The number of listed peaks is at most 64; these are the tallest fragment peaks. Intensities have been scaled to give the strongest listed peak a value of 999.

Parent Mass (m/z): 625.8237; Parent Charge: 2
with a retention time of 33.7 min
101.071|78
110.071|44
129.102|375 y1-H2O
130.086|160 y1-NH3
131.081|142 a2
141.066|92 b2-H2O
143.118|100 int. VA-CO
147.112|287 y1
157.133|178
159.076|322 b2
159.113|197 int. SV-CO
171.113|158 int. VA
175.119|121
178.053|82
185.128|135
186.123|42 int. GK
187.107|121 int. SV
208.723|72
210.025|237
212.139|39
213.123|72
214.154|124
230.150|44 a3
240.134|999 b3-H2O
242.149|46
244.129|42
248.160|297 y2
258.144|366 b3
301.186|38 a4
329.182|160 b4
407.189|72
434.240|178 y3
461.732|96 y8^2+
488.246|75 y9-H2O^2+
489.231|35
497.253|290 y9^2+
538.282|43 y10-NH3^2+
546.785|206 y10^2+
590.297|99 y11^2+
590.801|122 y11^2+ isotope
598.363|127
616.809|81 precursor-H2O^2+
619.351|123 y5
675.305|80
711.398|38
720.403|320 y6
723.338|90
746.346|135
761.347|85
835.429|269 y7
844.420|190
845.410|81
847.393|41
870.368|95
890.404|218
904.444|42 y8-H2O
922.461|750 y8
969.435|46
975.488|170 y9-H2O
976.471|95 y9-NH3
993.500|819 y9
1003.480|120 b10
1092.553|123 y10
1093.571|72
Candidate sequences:
1) ASVASDTGKWTK (0.99)
PTMs: none
Formula: C54H87N15O19
Matched intensity: 75%
Bonds covered: 10 of 11
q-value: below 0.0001
Observed mass: 1249.633 Da
Residues whose order the peaks leave open: G8-K9

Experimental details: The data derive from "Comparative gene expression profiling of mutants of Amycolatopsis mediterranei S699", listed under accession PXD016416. Sampled organism(s): Amycolatopsis mediterranei S699. Experimental condition: material: cells. Protease: trypsin. Data were collected on Q Exactive.